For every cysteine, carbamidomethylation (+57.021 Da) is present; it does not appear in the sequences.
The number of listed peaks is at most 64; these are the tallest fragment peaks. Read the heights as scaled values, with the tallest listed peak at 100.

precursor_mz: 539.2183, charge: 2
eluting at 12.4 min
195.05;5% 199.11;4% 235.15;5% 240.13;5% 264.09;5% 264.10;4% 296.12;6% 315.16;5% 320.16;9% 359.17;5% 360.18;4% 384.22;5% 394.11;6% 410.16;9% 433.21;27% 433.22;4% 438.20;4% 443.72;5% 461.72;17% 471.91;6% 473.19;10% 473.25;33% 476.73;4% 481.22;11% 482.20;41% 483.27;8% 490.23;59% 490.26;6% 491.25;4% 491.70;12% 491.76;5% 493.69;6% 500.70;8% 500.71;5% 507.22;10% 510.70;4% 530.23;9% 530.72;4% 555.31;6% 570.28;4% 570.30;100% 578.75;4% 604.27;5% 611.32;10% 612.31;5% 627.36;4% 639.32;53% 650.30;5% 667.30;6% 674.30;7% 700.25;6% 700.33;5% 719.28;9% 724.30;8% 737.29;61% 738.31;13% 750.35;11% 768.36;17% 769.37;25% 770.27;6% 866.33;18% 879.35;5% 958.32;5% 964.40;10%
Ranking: {"GGPES(+79.97)PPSNR": 0.99}
Mods: phosphorylation on S5
Molecular formula: C40H65N14O19P
Cleavages seen: 5 of 9
Source protein: Rho GTPase-activating protein SYDE1 (SYDE1, Q6ZW31)
Measured neutral mass: 1076.422 Da
Order taken from the database: P7-R10
Identified fragments: 320.16 = y6-H3PO4++ | 359.17 = y3-NH3+ | 410.16 = b5-H3PO4+ | 433.21 = y8-H3PO4++ | 461.72 = y9-H3PO4++ | 473.19 = y8-H2O++ | 473.25 = y4+ | 482.20 = y8++ | 490.23 = p-H3PO4++ | 507.22 = b6-H3PO4+ | 570.30 = y5+ | 604.27 = b7-H3PO4+ | 639.32 = y6-H3PO4+ | 719.28 = y6-H2O+ | 737.29 = y6+ | 768.36 = y7-H3PO4+ | 866.33 = y7+

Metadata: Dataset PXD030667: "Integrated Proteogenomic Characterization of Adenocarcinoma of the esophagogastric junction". Organism: Homo sapiens. Protein cleavage by trypsin. Data were collected on autoflex.